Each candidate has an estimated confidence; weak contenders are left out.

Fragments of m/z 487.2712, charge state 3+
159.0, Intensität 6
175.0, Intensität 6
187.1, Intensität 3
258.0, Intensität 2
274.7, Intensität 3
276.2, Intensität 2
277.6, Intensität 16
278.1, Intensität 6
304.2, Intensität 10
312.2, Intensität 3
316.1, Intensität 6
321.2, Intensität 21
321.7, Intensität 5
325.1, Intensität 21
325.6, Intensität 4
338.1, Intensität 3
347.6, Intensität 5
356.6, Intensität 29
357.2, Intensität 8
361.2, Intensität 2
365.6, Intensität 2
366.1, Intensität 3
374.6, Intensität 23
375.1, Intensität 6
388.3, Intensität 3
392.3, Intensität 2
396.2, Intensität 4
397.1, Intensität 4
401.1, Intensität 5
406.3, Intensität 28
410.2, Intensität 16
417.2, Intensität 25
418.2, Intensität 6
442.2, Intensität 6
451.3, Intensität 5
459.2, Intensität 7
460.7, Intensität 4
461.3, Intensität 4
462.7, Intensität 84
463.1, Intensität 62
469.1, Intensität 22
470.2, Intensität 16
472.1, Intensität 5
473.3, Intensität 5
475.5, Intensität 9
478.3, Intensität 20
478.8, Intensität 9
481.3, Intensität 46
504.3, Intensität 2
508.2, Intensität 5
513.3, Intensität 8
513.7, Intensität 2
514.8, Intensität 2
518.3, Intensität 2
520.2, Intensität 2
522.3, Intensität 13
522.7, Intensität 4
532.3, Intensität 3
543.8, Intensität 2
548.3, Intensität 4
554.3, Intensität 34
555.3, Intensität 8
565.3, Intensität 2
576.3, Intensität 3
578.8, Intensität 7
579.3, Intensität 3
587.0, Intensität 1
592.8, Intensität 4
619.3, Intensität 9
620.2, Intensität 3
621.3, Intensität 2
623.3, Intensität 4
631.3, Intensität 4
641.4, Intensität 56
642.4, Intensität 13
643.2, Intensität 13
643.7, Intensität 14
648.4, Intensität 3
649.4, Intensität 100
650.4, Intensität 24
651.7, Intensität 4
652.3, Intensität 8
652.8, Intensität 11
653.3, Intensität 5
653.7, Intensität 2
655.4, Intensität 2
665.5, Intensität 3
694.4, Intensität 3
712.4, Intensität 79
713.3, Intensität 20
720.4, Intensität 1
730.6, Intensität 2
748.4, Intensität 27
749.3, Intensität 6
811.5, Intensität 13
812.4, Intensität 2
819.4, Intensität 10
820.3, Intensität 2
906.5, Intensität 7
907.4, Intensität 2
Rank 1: [TMTpro]-SAWVASHLER
Posterior probability: 0.99
Modified residues: a TMTpro tag on the N-terminus
Molecular formula: C59[13C]7H103N17[15N]2O18
Calculated mass: 1458.7904 Da
Precursor mass error: +0.9 ppm
Bond coverage: 9 of 9
Organism: Streptomyces formicae
Assigned peaks: b3 649.4, y6 712.4, b2 463.1, y5 641.4, prec-H2O+++ 481.3, y4 554.3, y6++ 356.6, y7++ 406.3, b4 748.4, y3 417.2, b3 isotope 650.4, y5++ 321.2, y6 isotope 713.3, b5++ 410.2, y4++ 277.6, b9++ 643.7, y5 isotope 642.4, b7++ 522.3, y7 811.5, y2 304.2, b5 819.4, y4 isotope 555.3, b7-H2O++ 513.3, b6 906.5, b8++ 578.8, y1 175.0, b4 isotope 749.3, y3 isotope 418.2, immonium W 159.0, b3-H2O 631.3, b1 392.3, b5 isotope 820.3, b6 isotope 907.4, y7 isotope 812.4

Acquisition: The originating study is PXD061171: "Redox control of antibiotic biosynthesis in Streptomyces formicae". The sample was taken from Streptomyces formicae. Experimental condition: material: whole-cell biomass; medium: SFM agar; time: 5 days growth. The protein sample was treated with trypsin for digestion. Peptides were fragmented with CID and the spectra were recorded on Orbitrap Eclipse. The fragment scans are low resolution (about ±0.5 m/z).